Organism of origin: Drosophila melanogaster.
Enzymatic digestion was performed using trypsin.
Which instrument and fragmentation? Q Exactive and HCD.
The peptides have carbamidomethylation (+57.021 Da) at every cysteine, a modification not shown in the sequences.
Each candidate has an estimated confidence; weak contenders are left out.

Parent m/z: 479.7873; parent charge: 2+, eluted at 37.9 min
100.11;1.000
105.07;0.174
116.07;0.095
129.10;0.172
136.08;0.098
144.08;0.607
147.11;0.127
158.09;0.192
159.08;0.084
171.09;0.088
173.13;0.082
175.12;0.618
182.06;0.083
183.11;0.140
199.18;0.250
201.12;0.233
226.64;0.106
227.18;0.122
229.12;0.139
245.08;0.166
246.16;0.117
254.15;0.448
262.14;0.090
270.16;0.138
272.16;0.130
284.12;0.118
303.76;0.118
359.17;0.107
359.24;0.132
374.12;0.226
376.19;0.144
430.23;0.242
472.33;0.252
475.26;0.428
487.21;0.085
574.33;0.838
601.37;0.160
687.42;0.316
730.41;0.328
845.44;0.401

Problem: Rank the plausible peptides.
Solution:
#1 ASLIVVSNR [99%]

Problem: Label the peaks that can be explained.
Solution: y1-NH3 at 158.09 | b2 at 159.08 | y1 at 175.12 | b3-H2O at 254.15 | b3 at 272.16 | y3-NH3 at 359.17 | y3 at 376.19 | y4 at 475.26 | y5 at 574.33 | y6 at 687.42
Likely also present: IDEELIAR, charge 2, m/z 479.76; its peaks: y2 at 246.16 | y3 at 359.24 | y4 at 472.33 | b4 at 487.21 | y5 at 601.37 | y6 at 730.41 | y7 at 845.44